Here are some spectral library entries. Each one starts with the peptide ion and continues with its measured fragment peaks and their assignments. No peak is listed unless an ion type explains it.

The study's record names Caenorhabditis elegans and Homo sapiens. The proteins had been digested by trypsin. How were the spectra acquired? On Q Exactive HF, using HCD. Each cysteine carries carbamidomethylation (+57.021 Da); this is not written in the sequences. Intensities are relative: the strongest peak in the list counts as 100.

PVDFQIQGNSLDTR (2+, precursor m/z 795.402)
120.081 17 [imm. F]
158.093 3 [y1-NH3]
169.134 81 [a2]
175.119 13 [y1]
197.129 33 [b2]
201.124 3 [SL internal]
235.107 7 [DF-CO internal]
242.150 4 [QI internal]
263.102 7 [DF internal]
276.135 10 [FQ internal]
276.167 100 [y2]
312.155 80 [b3]
431.229 19 [a4]
459.225 16 [b4]
559.286 4 [a5]
570.257 5 [b5-NH3]
587.283 24 [b5]
591.310 6 [y5]
700.374 5 [b6]
705.359 6 [y6]
762.375 32 [y7]
872.422 6 [y8-H2O]
873.409 15 [y8-NH3]
890.435 45 [y8]
986.485 2 [y9-NH3]
1003.519 44 [y9]
1114.553 9 [y10-NH3]
1131.577 22 [y10]
1278.646 16 [y11]
1376.637 6 [y12-NH3]
1393.672 32 [y12]
1492.747 6 [y13]
ID confidence: 99%

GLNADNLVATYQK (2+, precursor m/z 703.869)
101.072 21 [imm. Q]
129.103 45 [y1-H2O]
130.087 32 [y1-NH3]
136.076 39 [imm. Y]
143.118 100 [a2]
147.113 51 [y1]
158.092 24 [NA-CO internal]
171.113 46 [b2]
173.092 9 [AT internal]
186.088 32 [NA internal]
200.139 8 [LN-CO internal]
228.134 16 [LN internal]
230.078 8 [DN internal]
257.161 21 [a3]
258.145 38 [y2-NH3]
275.171 26 [y2]
285.157 38 [b3]
292.129 19 [YQ internal]
301.114 14 [NAD internal]
343.160 11 [DNL internal]
356.193 9 [b4]
414.199 8 [LNAD internal]
438.236 33 [y3]
539.284 37 [y4]
568.237 9 [b6-NH3]
610.321 61 [y5]
709.389 38 [y6]
822.477 13 [y7]
936.523 15 [y8]
1051.538 19 [y9]
1122.580 15 [y10]
1236.615 7 [y11]
ID confidence: 99%

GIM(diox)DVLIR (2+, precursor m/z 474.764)
72.081 6 [imm. V]
86.097 42 [imm. L/I]
143.118 100 [a2]
158.093 2 [y1-NH3]
171.113 19 [b2]
175.119 20 [y1]
185.165 1 [VL-CO internal]
199.181 2 [LI-CO internal]
213.160 1 [VL internal]
227.175 1 [LI internal]
251.071 2 [M(diox)D-CO internal]
271.177 3 [y2-NH3]
277.120 1 [IM(diox) internal]
279.065 9 [M(diox)D internal]
288.203 6 [y2]
328.188 2 [DVL internal]
334.143 3 [b3]
378.133 8 [M(diox)DV internal]
384.261 2 [y3-NH3]
401.287 11 [y3]
491.216 2 [IM(diox)DV internal]
500.356 17 [y4]
615.384 14 [y5]
778.414 42 [y6]
ID confidence: 90%